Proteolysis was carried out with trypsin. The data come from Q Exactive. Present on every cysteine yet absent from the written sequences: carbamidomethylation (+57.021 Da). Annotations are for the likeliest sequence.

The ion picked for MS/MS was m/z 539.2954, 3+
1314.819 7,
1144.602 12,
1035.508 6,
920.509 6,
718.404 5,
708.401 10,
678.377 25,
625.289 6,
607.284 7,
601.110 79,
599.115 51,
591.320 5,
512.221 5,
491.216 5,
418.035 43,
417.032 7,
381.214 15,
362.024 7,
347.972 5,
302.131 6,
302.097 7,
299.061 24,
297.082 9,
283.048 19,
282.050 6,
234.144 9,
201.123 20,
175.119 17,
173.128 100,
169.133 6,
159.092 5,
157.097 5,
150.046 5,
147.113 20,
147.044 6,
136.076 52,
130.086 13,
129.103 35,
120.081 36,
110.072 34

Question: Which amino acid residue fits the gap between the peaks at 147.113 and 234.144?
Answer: Measured gap 87.031 versus residue mass 87.032: a match to serine (S).

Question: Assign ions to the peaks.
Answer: 147.113: y1 +K | 234.144: y2 +S | 381.214: y3 +F | 678.377: y6 +PSL | 920.509: y8 +EI | 1144.602: y10 +HS | 201.123: b2 +SL | 129.103: y1-H2O | 130.086: y1-NH3 | 591.320: b6-H2O | 173.128: a2 | 110.072: imm H | 120.081: imm F

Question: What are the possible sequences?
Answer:
1) SLLSAHSEIPSLFSK (prob. 99%)

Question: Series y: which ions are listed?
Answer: y1, y2, y3, y6, y8 and y10.

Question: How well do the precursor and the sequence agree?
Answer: The m/z should be 539.2945 in theory, so the error is +1.6 ppm.

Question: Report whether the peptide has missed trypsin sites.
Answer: None were missed.